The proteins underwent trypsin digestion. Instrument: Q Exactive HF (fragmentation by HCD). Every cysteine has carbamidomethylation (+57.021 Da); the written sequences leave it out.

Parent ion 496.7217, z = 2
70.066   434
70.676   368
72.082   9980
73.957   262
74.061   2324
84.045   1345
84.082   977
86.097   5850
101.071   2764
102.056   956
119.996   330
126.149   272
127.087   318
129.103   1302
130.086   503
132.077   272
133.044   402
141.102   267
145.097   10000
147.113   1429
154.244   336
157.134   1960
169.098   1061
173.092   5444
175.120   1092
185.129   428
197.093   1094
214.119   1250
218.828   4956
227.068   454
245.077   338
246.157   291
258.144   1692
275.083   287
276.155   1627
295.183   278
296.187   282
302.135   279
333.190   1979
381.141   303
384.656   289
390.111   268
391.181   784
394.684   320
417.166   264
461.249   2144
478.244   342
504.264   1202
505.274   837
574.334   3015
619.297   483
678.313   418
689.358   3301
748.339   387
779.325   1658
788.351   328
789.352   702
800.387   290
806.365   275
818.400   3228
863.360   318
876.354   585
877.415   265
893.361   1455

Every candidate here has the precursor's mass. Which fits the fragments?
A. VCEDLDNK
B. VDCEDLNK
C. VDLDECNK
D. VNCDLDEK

Best fit: D
Matched b and y ions by option: 2 for A, 2 for B, 2 for C and 8 for D.

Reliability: almost certain
Peaks accounted for: Imm-V = 72.082, Imm-L/I = 86.097, y2-H2O = 258.144, y6 = 779.325, y2 = 276.155, y7 = 893.361, y1 = 147.113, Imm-E-H2O = 84.045, y1-H2O = 129.103, b2 = 214.119, y4 = 504.264, b2-NH3 = 197.093, Imm-K-NH3 = 84.082, Imm-E = 102.056, y3 = 391.181, y7-NH3 = 876.354, y1-NH3 = 130.086, y5 = 619.297, Imm-C(cam) = 133.044, int NCD = 390.111
Another precursor seems to contribute: TAEDLQSAR/2 at m/z 495.75, with b2 = 173.092, y1 = 175.120, y2 = 246.157, b3 = 302.135, y3 = 333.190, y4 = 461.249, y5 = 574.334, y6 = 689.358, y7 = 818.400